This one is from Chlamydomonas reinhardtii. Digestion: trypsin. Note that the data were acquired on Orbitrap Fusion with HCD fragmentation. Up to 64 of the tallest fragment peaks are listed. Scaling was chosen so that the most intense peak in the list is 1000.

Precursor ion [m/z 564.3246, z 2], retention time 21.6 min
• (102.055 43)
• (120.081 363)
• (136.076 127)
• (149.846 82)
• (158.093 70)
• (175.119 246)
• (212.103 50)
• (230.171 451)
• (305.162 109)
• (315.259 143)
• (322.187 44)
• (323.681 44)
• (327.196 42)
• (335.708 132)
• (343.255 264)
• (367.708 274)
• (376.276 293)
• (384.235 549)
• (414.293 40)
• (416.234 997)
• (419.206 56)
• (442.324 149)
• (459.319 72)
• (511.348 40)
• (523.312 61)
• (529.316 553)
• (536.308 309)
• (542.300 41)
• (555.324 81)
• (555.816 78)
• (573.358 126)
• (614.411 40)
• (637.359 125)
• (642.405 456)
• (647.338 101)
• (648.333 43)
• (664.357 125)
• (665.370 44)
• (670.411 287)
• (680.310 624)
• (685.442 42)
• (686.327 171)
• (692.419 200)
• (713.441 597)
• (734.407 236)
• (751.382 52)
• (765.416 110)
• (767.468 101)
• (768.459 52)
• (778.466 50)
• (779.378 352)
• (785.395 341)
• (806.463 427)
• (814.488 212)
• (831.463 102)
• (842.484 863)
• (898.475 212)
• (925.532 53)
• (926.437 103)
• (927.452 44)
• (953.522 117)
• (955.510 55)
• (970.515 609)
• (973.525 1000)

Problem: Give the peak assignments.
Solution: {"y1": 175.119, "y2": 322.187, "y5": 686.327, "y6": 785.395, "b1": 343.255, "b2": 442.324, "b4": 692.419, "b5": 806.463, "b6": 953.522, "y1-17": 158.093, "y2-17": 305.162, "y3-17": 419.206, "b3-18": 511.348, "a1": 315.259, "a5": 778.466, "a6": 925.532, "p-18^2": 555.324, "p-17^2": 555.816, "imm. F": 120.081, "imm. Y": 136.076, "whole tag": 230.171}

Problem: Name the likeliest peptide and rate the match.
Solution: (tmt)-LVSYNFR
Estimated probability: 0.98
Not ruled out: n/a

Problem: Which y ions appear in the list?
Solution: y1, y2, y5 and y6.

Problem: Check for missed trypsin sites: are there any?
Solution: Missed sites: 0.